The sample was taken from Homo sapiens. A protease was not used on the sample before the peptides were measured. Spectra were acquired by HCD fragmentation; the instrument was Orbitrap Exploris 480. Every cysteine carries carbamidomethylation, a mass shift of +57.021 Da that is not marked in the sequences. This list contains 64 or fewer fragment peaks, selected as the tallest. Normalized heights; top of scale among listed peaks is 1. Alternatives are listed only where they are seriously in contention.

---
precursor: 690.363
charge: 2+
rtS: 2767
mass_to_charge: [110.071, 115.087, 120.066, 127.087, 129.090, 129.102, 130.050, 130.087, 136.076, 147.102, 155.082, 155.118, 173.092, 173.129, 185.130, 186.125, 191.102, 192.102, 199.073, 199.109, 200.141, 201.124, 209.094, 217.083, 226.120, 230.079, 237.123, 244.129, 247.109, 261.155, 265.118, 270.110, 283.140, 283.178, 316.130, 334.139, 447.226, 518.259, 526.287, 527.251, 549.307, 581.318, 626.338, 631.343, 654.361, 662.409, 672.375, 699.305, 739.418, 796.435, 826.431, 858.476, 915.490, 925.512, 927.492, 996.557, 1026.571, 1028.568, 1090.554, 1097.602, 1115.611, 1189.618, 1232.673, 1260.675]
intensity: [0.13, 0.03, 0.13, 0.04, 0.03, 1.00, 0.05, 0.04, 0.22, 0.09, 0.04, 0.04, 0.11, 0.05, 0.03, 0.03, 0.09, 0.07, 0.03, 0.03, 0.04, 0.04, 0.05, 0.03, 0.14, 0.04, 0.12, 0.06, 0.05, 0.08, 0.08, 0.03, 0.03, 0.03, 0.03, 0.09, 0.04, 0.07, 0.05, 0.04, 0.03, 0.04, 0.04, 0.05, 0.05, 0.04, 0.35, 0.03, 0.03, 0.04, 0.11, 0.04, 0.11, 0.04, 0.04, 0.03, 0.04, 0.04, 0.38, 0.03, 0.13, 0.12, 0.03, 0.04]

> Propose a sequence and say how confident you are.
YTSLGPRVTDVAT
Estimated probability: 99%
Alternative assignments: -

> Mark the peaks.
120.066 (y1) | 136.076 (immonium Y) | 173.092 (y2-H2O) | 191.102 (y2) | 237.123 (a2) | 247.109 (b2-H2O) | 265.118 (b2) | 334.139 (b3-H2O) | 447.226 (b4-H2O) | 549.307 (y11-H2O(2+)) | 858.476 (y8) | 915.490 (y9) | 1028.568 (y10) | 1090.554 (b10) | 1097.602 (y11-H2O) | 1115.611 (y11) | 1189.618 (b11) | 1260.675 (b12)